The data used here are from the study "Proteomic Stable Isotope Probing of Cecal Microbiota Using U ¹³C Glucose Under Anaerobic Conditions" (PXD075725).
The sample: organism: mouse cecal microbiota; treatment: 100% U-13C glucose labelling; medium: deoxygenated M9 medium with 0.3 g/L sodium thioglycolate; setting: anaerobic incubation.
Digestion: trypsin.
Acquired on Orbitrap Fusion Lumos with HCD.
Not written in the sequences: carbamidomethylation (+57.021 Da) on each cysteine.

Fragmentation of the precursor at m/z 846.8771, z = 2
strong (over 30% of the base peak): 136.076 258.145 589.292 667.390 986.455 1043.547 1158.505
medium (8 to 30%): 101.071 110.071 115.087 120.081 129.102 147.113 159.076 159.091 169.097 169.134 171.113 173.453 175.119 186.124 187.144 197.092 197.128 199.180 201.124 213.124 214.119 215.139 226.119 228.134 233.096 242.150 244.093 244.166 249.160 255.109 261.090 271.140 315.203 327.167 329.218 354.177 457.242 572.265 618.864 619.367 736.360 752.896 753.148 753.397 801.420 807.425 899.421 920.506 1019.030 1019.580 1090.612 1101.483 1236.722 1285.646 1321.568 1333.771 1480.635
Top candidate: VNGTYGDSYFPWMR
Conf.: 99%
Modified residues: none; Formula: C78H105N19O22S; Matched intensity: 40%; Bond coverage: 10 of 13; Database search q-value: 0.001; Observed mass: 1691.740 Da; Cleavage: one end was not made by the enzyme
Assignments:
- imm. F, 120.081
- imm. Y, 136.076
- imm. W, 159.091
- y1, 175.119
- a2, 186.124
- b2-17, 197.092
- b2, 214.119
- b3, 271.140
- b4-18, 354.177
- y4-17, 572.265
- y4, 589.292
- y5, 736.360
- y6, 899.421
- y7, 986.455
- y8, 1101.483
- y9, 1158.505
- y10, 1321.568